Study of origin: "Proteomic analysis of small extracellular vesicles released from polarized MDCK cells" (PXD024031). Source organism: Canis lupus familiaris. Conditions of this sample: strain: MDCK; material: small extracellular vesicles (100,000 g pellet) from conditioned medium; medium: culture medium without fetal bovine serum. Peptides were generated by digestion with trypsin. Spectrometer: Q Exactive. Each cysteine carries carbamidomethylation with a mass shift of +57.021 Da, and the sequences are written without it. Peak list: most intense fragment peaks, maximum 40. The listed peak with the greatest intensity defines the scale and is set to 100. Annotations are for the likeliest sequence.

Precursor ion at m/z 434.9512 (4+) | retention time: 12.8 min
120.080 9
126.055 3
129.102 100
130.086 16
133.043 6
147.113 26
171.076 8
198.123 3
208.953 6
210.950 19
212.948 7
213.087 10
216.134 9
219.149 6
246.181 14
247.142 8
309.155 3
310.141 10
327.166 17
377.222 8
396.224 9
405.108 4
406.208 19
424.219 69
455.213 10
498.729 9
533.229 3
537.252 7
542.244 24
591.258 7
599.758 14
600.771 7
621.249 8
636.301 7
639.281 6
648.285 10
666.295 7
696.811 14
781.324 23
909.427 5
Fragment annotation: [(129.102, "y1-H2O"), (130.086, "y1-NH3"), (133.043, "immonium C(cam)"), (147.113, "y1"), (198.123, "internal-SK-H2O"), (213.087, "internal-PD"), (216.134, "internal-SK"), (246.181, "y2"), (310.141, "internal-PPD"), (327.166, "b3-H2O"), (377.222, "y3"), (405.108, "internal-DEC"), (424.219, "b4-H2O"), (455.213, "y7++"), (498.729, "y8++"), (537.252, "y4"), (542.244, "y9++"), (599.758, "y10++"), (600.771, "b11++"), (636.301, "b6-H2O"), (639.281, "y11-H2O++"), (648.285, "y11++"), (666.295, "y5"), (696.811, "y12++"), (781.324, "y6")]
Proposed sequence: ESKPPDSSKDECMVK - secure
Precursor error: +0.0 ppm
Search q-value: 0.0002
Species: Bos taurus
Residues the ladder does not order: E1-K3